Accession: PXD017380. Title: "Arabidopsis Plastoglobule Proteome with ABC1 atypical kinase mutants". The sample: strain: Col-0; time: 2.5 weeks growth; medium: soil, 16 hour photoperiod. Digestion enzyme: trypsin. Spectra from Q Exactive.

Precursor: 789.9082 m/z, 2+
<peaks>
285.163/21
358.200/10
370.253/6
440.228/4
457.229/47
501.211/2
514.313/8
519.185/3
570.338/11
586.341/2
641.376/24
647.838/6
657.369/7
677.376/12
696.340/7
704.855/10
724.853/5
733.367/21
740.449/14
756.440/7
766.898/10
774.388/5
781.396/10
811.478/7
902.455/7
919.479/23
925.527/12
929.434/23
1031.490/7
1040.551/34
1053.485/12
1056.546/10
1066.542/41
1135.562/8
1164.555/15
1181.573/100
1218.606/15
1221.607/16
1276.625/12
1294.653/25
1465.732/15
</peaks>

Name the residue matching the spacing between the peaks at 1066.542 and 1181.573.
The gap comes to 115.031. The residue that fits is serine (S) with formylation, residue mass 115.027.

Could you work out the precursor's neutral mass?
Evaluating 2 × (m/z − 1.00728) gives 1577.802 Da.

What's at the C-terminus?
That is lysine (K).

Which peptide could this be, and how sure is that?
* IGNLS[+27.9949]FQNYRPNK (90%)

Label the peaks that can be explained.
m/z 514.313: y4
m/z 647.838: y10++
m/z 677.376: y5
m/z 696.340: y11-NH3++
m/z 704.855: y11++
m/z 724.853: y12-NH3++
m/z 733.367: y12++
m/z 774.388: y6-NH3
m/z 781.396: prec-NH3++
m/z 902.455: y7-NH3
m/z 919.479: y7
m/z 1066.542: y8
m/z 1164.555: y9-NH3
m/z 1181.573: y9
m/z 1221.607: b10
m/z 1294.653: y10
m/z 1465.732: y12